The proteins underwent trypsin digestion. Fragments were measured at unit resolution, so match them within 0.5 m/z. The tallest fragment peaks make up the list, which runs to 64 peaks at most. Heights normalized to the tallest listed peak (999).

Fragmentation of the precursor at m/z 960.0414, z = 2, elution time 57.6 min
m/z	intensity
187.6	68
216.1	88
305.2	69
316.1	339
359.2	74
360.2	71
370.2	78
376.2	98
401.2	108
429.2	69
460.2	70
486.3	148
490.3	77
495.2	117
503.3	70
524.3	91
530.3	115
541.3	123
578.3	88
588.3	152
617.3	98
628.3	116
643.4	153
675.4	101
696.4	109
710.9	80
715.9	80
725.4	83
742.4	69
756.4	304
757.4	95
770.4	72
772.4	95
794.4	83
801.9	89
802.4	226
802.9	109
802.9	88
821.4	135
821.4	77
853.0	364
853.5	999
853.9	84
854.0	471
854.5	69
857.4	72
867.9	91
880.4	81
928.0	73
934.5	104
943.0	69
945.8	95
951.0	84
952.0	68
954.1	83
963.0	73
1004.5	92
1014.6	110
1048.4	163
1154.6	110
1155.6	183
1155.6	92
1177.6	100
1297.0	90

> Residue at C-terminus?
The residue is lysine (K).

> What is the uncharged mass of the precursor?
1918.068 Da, calculated as (m/z − 1.00728) × 2.

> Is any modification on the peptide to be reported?
None to report.

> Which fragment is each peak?
376.2 -> y3, 617.3 -> y5, 1014.6 -> y8, 1177.6 -> y9, 853.5 -> y14(2+), 530.3 -> b5, 643.4 -> b6, 742.4 -> b7, 1155.6 -> b10, 578.3 -> b10(2+), 715.9 -> b12(2+), 772.4 -> b13(2+), 359.2 -> y3-17, 725.4 -> b7-17, 951.0 -> parent-18(2+)

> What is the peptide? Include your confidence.
TLPFAIVYHLFQLQTK
Confidence: 99%

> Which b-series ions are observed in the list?
b5, b6, b7, b10, b12 and b13.

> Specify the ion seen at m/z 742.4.
At m/z 742.4: b7, corresponding to the first 7 residues (TLPFAIV), charge 1+.

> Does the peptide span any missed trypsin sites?
Missed cleavages: none.